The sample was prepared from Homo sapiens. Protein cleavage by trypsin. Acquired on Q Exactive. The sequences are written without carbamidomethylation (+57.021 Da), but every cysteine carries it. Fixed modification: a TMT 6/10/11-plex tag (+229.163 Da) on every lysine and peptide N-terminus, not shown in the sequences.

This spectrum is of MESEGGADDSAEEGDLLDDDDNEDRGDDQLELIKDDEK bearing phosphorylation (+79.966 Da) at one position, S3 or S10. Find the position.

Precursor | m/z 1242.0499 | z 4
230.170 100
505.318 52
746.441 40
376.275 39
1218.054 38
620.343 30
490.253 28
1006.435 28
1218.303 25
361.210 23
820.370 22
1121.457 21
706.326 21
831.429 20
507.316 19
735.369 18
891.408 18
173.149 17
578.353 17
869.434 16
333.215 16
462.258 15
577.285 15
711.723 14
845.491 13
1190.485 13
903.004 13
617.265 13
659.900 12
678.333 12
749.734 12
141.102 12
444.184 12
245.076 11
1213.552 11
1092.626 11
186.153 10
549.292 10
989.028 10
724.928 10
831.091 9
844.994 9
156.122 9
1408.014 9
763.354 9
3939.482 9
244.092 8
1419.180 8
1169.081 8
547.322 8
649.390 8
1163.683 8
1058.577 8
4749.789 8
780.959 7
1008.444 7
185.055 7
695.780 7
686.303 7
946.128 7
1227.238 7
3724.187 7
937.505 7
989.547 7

S10 is the site: MESEGGADDS(ph)AEEGDLLDDDDNEDRGDDQLELIKDDEK. The site that agrees with b6 at 820.370, b8 at 1006.435 and b9 at 1121.457 is S10 and not S3.

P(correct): 99%
Peak identities: 230.170 = cleaved tag | 244.092 = int NE | 245.076 = int ED | 333.215 = a1 | 361.210 = b1 | 376.275 = y1 | 444.184 = int DRGD | 462.258 = a2 | 490.253 = b2 | 505.318 = y2 | 549.292 = a3 | 577.285 = b3 | 620.343 = y3 | 659.900 = y7^2 | 678.333 = a4 | 706.326 = b4 | 735.369 = y4 | 749.734 = y15^3 | 763.354 = b5 | 780.959 = y9^2 | 820.370 = b6 | 844.994 = y10^2 | 845.491 = y10^2 M+1 | 891.408 = b7 | 1006.435 = b8 | 1092.626 = y5 | 1121.457 = b9 | 1190.485 = b10-H3PO4